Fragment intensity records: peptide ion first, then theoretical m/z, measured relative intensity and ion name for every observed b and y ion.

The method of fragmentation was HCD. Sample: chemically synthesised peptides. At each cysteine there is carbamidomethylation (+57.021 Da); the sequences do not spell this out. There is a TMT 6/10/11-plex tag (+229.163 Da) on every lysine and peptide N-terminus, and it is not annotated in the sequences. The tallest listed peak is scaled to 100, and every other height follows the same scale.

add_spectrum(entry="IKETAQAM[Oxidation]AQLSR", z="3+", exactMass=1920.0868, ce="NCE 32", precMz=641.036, msms={
    175.119: (48, "y1"),
    262.151: (9, "y2"),
    343.254: (17, "b1"),
    350.760: (17, "b2^2"),
    375.235: (9, "y3"),
    415.281: (65, "b3^2"),
    465.805: (52, "b4^2"),
    501.323: (57, "b5^2"),
    503.294: (9, "y4"),
    565.353: (100, "b6^2"),
    574.331: (30, "y5"),
    600.871: (78, "b7^2"),
    674.389: (35, "b8^2"),
    709.908: (22, "b9^2"),
    721.366: (9, "y6"),
    773.937: (35, "b10^2"),
    789.927: (17, "y12^2"),
    792.403: (17, "y7"),
    830.479: (9, "b11^2"),
    873.995: (13, "b12^2"),
    920.462: (9, "y8"),
    991.499: (9, "y9"),
    1001.640: (4, "b5"),
    1092.547: (9, "y10")
})

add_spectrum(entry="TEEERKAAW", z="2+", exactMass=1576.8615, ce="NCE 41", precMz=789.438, msms={
    331.218: (53, "b1"),
    460.260: (60, "b2"),
    495.290: (27, "y6^2"),
    589.303: (78, "b3"),
    651.875: (50, "b7^2"),
    687.393: (64, "b8^2"),
    704.429: (87, "y4"),
    718.346: (74, "b4"),
    860.530: (67, "y5"),
    874.447: (100, "b5"),
    989.573: (69, "y6"),
    1118.616: (35, "y7"),
    1247.658: (32, "y8")
})

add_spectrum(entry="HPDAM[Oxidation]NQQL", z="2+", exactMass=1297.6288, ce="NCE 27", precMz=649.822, msms={
    260.160: (16, "y2"),
    367.229: (33, "b1"),
    388.219: (3, "y3"),
    399.194: (4, "b5^2"),
    456.216: (19, "b6^2"),
    502.262: (4, "y4"),
    520.245: (81, "b7^2"),
    579.309: (11, "b3"),
    584.274: (100, "b8^2"),
    797.381: (19, "b5"),
    911.424: (13, "b6"),
    932.414: (9, "y8"),
    1039.483: (26, "b7")
})

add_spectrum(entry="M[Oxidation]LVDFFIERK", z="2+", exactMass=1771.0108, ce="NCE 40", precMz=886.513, msms={
    376.276: (59, "y1"),
    377.206: (17, "b1"),
    490.290: (7, "b2"),
    532.377: (32, "y2"),
    534.824: (41, "y6^2"),
    592.337: (2, "y7^2"),
    641.871: (4, "y8^2"),
    661.419: (6, "y3"),
    698.414: (4, "y9^2"),
    704.385: (5, "b4"),
    774.503: (7, "y4"),
    921.572: (11, "y5"),
    1068.640: (100, "y6"),
    1183.667: (29, "y7"),
    1282.736: (22, "y8"),
    1395.820: (21, "y9")
})